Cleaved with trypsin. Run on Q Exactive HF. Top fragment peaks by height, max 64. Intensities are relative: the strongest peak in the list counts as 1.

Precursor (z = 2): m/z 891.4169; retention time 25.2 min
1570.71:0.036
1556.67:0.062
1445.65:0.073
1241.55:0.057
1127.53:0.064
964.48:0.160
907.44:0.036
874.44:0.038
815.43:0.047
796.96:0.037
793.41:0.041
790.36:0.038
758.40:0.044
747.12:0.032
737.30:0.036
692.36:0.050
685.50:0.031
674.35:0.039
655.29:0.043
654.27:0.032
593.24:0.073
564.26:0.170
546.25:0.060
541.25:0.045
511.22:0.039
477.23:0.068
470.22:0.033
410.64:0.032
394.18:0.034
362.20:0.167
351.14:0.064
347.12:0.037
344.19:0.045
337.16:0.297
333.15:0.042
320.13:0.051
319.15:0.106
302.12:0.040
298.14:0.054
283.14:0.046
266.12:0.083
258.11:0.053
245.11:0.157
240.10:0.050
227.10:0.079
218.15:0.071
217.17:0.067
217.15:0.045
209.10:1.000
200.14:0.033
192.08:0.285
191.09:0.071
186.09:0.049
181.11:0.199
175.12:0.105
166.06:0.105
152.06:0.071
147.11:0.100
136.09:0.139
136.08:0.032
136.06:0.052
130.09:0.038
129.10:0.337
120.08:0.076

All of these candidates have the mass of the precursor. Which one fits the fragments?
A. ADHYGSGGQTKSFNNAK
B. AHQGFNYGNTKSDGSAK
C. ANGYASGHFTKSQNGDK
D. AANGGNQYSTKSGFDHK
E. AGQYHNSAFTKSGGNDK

B - AHQGFNYGNTKSDGSAK. Matched b and y ions: 2 for A, 17 for B, 2 for C, 1 for D and 2 for E.

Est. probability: 99%
Explained peaks: 120.08 imm F, 129.10 y1-H2O, 130.09 y1-NH3, 136.08 imm Y, 147.11 y1, 181.11 a2, 186.09 internal QG, 191.09 b2-H2O, 200.14 y2-H2O, 209.10 b2, 218.15 y2, 266.12 internal HQ, 319.15 b3-H2O, 320.13 b3-NH3, 333.15 internal QGF, 337.16 b3, 344.19 y4-H2O, 347.12 internal SDGS, 362.20 y4, 394.18 b4, 477.23 y5, 541.25 b5, 546.25 y6-H2O, 564.26 y6, 655.29 b6, 674.35 y7-H2O, 692.36 y7, 793.41 y8, 907.44 y9, 964.48 y10, 1127.53 y11, 1241.55 y12, 1445.65 y14, 1556.67 y15-NH3